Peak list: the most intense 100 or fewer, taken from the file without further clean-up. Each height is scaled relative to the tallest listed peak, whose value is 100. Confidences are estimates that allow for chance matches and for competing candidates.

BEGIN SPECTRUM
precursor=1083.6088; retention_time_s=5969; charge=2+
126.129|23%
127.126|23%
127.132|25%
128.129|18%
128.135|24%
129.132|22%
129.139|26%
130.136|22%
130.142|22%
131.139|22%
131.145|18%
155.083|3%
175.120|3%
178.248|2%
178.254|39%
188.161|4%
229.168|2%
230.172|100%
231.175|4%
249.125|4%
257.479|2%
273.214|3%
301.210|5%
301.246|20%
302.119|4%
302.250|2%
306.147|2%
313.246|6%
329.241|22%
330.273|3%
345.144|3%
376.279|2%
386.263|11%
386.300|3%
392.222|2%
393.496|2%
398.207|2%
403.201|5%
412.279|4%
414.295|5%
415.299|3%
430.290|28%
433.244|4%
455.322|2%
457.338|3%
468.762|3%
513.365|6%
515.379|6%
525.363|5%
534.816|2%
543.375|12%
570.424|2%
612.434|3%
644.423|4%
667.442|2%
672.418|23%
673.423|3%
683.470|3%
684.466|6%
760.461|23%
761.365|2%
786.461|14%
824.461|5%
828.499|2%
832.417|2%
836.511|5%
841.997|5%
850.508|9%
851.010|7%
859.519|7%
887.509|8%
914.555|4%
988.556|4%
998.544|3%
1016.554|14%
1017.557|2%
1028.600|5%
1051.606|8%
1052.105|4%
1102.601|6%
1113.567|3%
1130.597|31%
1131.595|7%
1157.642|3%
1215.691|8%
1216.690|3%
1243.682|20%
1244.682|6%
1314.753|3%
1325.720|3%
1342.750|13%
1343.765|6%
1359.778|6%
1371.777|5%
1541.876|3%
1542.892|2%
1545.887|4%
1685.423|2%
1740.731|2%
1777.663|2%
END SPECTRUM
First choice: (+229.16)-VTIENTENLVK(+229.16)PGM(+15.99)F
Confidence: 85%
Next best: (+229.16)-VTIENTENLVK(+229.16)P(+15.99)GMF 15%
Precursor mass error: +10.3 ppm
Matched intensity: 80%
Cleavages seen: 11 of 14
Source protein: Efflux transporter, RND family, MFP subunit (Dhaf_4521, B8FWM4)
Protein's organism: Desulfitobacterium hafniense
Measured neutral mass: 2165.203 Da
Specificity: one end was not made by the enzyme
Order taken from the database: P12-F15
Assigned peaks (first sequence): reporter ion = 126.129, reporter ion = 127.126, reporter ion = 127.132, reporter ion = 128.129, reporter ion = 128.135, reporter ion = 129.132, reporter ion = 129.139, reporter ion = 130.136, reporter ion = 130.142, reporter ion = 131.139, reporter ion = 131.145, tag ion = 230.172, tag ion isotope = 231.175, y2-64 = 249.125, a1 = 301.246, int PGM(+15.99) = 302.119, a1 isotope = 302.250, y3-64 = 306.147, b1 = 329.241, int ENT = 345.144, y4-64 = 403.201, b2-18 = 412.279, b2 = 430.290, a3 = 515.379, b3-18 = 525.363, b3 = 543.375, int LVK(+229.16) = 570.424, a4 = 644.423, b4 = 672.418, b4 isotope = 673.423, int NLVK(+229.16) = 684.466, y5-64 = 760.461, b5 = 786.461, y5 = 824.461, b11-17^2+ = 841.997, b11^2+ = 850.508, b11^2+ isotope = 851.010, a6 = 859.519, b6 = 887.509, a7 = 988.556, b7-18 = 998.544, b7 = 1016.554, b7 isotope = 1017.557, prec-64^2+ = 1051.606, prec-64^2+ isotope = 1052.105, a8 = 1102.601, b8-17 = 1113.567, b8 = 1130.597, b8 isotope = 1131.595, a9 = 1215.691, a9 isotope = 1216.690, b9 = 1243.682, b9 isotope = 1244.682, a10 = 1314.753, b10-17 = 1325.720, b10 = 1342.750, b10 isotope = 1343.765

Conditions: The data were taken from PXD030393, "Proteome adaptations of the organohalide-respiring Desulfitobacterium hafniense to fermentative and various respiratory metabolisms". Material from Desulfitobacterium hafniense DCB-2 was analysed. Conditions of this sample: strain: DCB-2; material: cells; extract: OFF-Gel peptide fraction; fraction: 02. The protease here was trypsin. These are HCD spectra acquired on Orbitrap Fusion Lumos.